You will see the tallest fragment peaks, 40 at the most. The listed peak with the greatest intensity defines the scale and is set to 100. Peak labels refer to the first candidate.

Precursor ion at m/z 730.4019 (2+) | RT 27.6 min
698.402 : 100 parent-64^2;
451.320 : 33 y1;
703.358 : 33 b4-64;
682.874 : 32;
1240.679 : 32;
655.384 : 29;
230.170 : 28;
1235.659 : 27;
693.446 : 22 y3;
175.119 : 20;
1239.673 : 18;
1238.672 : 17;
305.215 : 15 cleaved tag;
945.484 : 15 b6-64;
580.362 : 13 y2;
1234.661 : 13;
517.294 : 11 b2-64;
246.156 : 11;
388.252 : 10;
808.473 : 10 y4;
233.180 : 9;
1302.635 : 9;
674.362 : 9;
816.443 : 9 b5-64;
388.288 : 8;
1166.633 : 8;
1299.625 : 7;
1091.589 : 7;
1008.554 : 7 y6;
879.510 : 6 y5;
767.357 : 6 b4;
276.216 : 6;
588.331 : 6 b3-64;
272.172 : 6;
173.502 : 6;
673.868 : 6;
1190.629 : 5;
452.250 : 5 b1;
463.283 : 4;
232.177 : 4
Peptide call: (tmtpro)-M(ox)EADLEK(tmtpro)
Conf.: confident
Lower-ranked matches: nothing close
Modified residues: a TMTpro tag on the N-terminus, oxidation on M1 and a TMTpro tag on K7
Formula: C50[13C]14H108N10[15N]4O21S
Calculated mass: 1458.7885 Da
Share of listed intensity explained: 47%
Backbone bonds with an ion: 6 of 6
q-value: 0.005
Stretches of unproven order: none

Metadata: Species: Rattus norvegicus. Recorded for this sample: material: whole brain. Proteins were proteolysed with trypsin. MS/MS on Orbitrap Fusion, fragmentation by HCD.